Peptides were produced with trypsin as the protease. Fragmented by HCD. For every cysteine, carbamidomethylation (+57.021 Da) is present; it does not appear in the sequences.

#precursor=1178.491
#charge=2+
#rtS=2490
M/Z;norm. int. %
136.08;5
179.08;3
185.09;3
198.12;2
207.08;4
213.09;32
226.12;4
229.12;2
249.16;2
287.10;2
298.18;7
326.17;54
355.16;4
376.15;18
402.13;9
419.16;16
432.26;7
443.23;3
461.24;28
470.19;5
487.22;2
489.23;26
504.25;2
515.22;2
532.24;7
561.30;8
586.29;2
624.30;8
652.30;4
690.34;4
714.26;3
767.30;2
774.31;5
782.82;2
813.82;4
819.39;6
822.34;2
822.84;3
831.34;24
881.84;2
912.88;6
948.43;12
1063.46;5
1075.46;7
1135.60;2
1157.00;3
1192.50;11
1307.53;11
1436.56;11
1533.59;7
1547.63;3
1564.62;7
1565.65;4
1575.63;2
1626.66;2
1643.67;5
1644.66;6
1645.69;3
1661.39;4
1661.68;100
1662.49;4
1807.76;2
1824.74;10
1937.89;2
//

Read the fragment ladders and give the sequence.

Taking the precursor at m/z 1178.491 with its charge of 2+, we get a neutral mass of 2354.967 Da.

With water plus a proton (19.018) as the starting point, the y ladder from the C-terminus reads:
y(n) 432.26: +413.24 = an unassigned stretch
y(n) 561.30: +129.04 = E
y(n) 690.34: +129.04 = E
y(n) 819.39: +129.05 = E
y(n) 948.43: +129.04 = E
y(n) 1063.46: +115.03 = D
y(n) 1192.50: +129.04 = E
y(n) 1307.53: +115.03 = D
y(n) 1436.56: +129.03 = E
y(n) 1564.62: +128.06 = Q
y(n) 1661.68: +97.06 = P
y(n) 1824.74: +163.06 = Y
Last y ion to whole peptide (MH+): 531.23 = an unassigned stretch

b series read N-terminus first; origin at a proton (1.007):
b1 207.08: +206.07 = Y with the terminal +43.01
b3 419.16: +212.08 = tentatively D + P, order unknown
b4 532.24: +113.08 = L/I

That gives [+43.0058]-Y[212.08]LYPQEDEDEEEE[413.24]; these steps do not settle the rest. Mass does not tell L from I, so L stands for either.

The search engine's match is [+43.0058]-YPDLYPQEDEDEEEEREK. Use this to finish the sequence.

PD weighs 212.080, for the gap of 212.08.
REK weighs 413.239, for the gap of 413.24.
The whole peptide comes to 2354.966 Da, against 2354.967 measured.

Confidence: 99%
Peak identities: 432.26 y3 +REK | 561.30 y4 +E | 690.34 y5 +E | 819.39 y6 +E | 948.43 y7 +E | 1063.46 y8 +D | 1192.50 y9 +E | 1307.53 y10 +D | 1436.56 y11 +E | 1564.62 y12 +Q | 782.82 y12++ | 1661.68 y13 +P | 831.34 y13++ | 1824.74 y14 +Y | 912.88 y14++ | 1075.46 y17++ +PDL | 207.08 b1 +[+43.0058]-Y | 419.16 b3 +PD | 532.24 b4 +L | 1643.67 y13-H2O | 1644.66 y13-NH3 | 822.34 y13-H2O++ | 179.08 a1 | 504.25 a4 | 185.09 PD-CO internal | 198.12 PQ-CO internal | 213.09 PD internal | 226.12 PQ internal | 229.12 DL internal | 326.17 PDL internal | 355.16 PQE internal | 470.19 PQED internal | 489.23 PDLY internal | 586.29 PDLYP internal | 714.26 PQEDED internal | 136.08 Imm-Y | 822.84 y13-H2O++ isotope